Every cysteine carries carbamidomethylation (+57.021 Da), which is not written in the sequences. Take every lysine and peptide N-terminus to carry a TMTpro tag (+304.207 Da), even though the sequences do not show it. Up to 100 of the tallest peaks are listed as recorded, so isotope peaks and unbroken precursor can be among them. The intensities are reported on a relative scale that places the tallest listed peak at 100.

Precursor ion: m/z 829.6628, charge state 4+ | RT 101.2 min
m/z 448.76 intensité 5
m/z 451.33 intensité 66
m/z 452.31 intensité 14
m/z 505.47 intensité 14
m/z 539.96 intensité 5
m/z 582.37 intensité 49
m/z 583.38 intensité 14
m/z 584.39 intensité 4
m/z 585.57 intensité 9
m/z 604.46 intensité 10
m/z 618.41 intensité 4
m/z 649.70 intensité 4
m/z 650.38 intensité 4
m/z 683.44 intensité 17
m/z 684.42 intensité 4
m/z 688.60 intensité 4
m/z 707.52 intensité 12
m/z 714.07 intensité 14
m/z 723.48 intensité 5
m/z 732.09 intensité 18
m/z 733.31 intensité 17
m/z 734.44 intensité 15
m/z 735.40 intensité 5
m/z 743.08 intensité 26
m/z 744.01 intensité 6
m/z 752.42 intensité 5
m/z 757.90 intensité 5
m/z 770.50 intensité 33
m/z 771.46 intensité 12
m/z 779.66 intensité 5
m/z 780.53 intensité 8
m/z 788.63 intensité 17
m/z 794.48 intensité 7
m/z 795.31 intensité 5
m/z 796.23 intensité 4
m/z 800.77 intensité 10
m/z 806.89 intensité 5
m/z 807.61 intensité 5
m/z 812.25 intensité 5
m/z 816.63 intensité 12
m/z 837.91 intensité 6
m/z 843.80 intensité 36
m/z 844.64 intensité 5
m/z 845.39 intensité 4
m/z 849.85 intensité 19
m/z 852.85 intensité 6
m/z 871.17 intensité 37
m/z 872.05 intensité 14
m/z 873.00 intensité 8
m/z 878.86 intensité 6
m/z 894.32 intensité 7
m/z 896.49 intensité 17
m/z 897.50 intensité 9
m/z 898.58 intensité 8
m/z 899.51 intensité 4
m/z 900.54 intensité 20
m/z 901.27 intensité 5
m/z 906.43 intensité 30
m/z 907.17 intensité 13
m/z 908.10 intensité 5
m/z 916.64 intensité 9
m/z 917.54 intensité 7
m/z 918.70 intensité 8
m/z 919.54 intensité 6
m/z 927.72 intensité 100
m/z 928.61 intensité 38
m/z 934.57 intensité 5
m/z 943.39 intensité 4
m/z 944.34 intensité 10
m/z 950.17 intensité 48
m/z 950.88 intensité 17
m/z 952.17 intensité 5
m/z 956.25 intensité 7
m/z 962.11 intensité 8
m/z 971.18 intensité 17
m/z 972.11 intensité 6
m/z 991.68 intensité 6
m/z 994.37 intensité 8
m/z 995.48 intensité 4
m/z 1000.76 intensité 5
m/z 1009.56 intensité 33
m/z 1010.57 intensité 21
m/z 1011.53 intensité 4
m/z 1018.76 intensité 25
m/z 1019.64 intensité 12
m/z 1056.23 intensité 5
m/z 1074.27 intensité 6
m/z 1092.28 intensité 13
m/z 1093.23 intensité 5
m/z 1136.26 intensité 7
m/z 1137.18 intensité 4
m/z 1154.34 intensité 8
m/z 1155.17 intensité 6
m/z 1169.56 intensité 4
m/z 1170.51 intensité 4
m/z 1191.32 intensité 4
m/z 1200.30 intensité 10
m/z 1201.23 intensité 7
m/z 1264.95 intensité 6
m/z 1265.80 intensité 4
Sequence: ELADYLCEDAQQLSLEDTFSTMK
Probability: 99%
PTMs: only the fixed ones
Backbone bonds with an ion: 15 of 22
Neutral mass: 3314.622 Da
Fragment annotation:
ion	m/z
y1	451.33
y1 iso1	452.31
b6++	505.47
y2	582.37
y2 iso1	583.38
b3	618.41
y3	683.44
y3 iso1	684.42
b9++	707.52
y10++	732.09
y4-H2O	752.42
y4	770.50
y4 iso1	771.46
y11++	788.63
b12++	871.17
b5	896.49
b5 iso1	897.50
y5-NH3	900.54
y13++	916.64
b13++	927.72
b14++	971.18
b6 or y15++	1009.56
b15-H2O++ or y6	1018.76
b16++	1092.28
b7	1169.56
b18++	1200.30

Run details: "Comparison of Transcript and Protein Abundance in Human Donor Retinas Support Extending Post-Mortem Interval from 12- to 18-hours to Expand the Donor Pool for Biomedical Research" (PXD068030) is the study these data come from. The sample was prepared from Homo sapiens. Conditions of this sample: material: retina (macular punch inferior to fovea); mixed in multiplex: post-mortem interval 12 h and 18 h, 7 donors; fraction: high pH fraction 26% acetonitrile. The enzyme used for digestion was trypsin. Mass spectrometer: Orbitrap Eclipse. Fragmentation method: CID. Fragment masses are of low resolution, good to about 0.5 m/z.